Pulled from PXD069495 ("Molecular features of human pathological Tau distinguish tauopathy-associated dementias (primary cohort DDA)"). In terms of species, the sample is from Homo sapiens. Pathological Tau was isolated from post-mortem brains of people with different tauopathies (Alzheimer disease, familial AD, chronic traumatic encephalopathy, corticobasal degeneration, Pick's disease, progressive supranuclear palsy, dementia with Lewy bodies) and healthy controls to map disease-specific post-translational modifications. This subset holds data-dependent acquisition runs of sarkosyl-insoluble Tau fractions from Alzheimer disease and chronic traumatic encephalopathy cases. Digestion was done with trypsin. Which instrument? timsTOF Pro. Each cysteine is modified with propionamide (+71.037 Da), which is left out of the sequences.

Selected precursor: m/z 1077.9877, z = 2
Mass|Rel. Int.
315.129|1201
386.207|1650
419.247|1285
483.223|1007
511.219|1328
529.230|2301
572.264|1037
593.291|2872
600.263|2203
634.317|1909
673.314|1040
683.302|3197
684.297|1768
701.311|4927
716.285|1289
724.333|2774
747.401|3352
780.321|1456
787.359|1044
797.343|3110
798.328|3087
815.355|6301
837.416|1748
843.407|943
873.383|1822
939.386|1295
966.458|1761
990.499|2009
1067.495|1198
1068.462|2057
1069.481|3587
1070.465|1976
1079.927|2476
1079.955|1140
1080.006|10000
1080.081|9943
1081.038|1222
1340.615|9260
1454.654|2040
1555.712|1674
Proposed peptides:
#1 AQDVDATNPNYEIMCMIR, near certain, 99%
Matched intensity: 54% | Bond coverage: 10 of 17 | Protein match: Kinesin-like protein KIF2A (KIF2A, O00139) | Stretches of unproven order: A1-D3, V4-D5, P9-Y11, M16-R18
Matched peaks: 315.129 b_3; 419.247 y_3; 511.219 b_5-18; 529.230 b_5; 572.264 a_6; 593.291 y_4; 600.263 b_6; 673.314 a_7; 683.302 b_7-18; 701.311 b_7; 724.333 y_5; 787.359 a_8; 797.343 b_8-18; 798.328 b_8-17; 815.355 b_8; 837.416 y_6; 966.458 y_7; 1069.481 prec-17(2+); 1340.615 y_10; 1454.654 y_11; 1555.712 y_12